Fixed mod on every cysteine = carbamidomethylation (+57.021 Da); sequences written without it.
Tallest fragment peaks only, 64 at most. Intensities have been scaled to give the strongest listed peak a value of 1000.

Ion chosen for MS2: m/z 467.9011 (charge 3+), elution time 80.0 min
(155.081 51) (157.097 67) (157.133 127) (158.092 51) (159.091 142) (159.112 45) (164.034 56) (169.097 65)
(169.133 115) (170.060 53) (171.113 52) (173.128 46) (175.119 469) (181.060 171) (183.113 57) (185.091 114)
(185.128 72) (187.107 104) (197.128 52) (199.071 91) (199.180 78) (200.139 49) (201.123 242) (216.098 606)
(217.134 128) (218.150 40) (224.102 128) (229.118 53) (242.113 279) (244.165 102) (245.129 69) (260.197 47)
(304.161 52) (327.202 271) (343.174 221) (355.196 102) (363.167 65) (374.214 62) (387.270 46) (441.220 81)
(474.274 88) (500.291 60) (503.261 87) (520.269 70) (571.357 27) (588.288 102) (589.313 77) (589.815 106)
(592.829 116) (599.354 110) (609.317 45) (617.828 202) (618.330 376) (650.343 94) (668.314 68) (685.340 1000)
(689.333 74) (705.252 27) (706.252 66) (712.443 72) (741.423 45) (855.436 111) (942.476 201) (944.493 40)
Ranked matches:
  SQFPSGIPFHER (very high, 99%)
Mods: none; Molecular formula: C64H92N18O18; Mass error: -1.6 ppm; Explained intensity: 45%; Backbone bonds with an ion: 8 of 11; Taxon: Ruegeria pomeroyi; Precursor neutral mass: 1400.681 Da; Stretches of unproven order: S1-Q2, S5-I7
Assignments: {"y1-17": 158.09, "y1": 175.12, "b2-17": 199.07, "b2": 216.10, "internal PSG-18": 224.10, "internal PSG": 242.11, "y2": 304.16, "y5^2": 343.17, "internal PSGI": 355.20, "b3": 363.17, "y3": 441.22, "y9^2": 520.27, "y4": 588.29, "y5-17": 668.31, "y5": 685.34, "y8": 942.48}

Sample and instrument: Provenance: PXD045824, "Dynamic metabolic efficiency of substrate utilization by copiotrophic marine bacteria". Species listed for the study: Alteromonas macleodii and Ruegeria pomeroyi DSS-3. Recorded for this sample: strain: DSS-3; material: cells; medium: acetate. Enzymatic digestion was performed using trypsin. Instrument for these spectra: Orbitrap Fusion.